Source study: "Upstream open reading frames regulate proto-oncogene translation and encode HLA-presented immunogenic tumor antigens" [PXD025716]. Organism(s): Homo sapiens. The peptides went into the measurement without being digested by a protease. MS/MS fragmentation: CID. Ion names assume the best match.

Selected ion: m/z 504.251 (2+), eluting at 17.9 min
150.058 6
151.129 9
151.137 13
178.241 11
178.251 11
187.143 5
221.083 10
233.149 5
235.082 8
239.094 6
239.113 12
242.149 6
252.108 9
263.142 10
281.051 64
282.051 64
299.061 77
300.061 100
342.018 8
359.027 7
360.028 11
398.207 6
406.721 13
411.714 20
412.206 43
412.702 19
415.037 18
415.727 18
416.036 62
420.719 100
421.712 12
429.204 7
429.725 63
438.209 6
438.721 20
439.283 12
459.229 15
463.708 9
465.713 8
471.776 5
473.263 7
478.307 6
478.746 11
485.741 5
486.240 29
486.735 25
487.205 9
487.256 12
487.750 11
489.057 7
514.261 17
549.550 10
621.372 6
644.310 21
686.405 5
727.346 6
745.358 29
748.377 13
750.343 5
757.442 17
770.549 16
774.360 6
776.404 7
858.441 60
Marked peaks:
  150.058 y1
  263.142 y2
  420.719 b8-H2O^2
  429.725 b8^2
  459.229 b4
  644.310 b6
  727.346 b7-H2O
  745.358 b7
  750.343 y7
  858.441 b8
Candidate: TRSNGQTIM
Estimated probability: 0.99
PTMs: none; Explained intensity: 25%; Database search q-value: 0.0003; Taxon: Homo sapiens; Neutral mass: 1006.487 Da; Order taken from the database: T1-R2, S3-N4, G5-Q6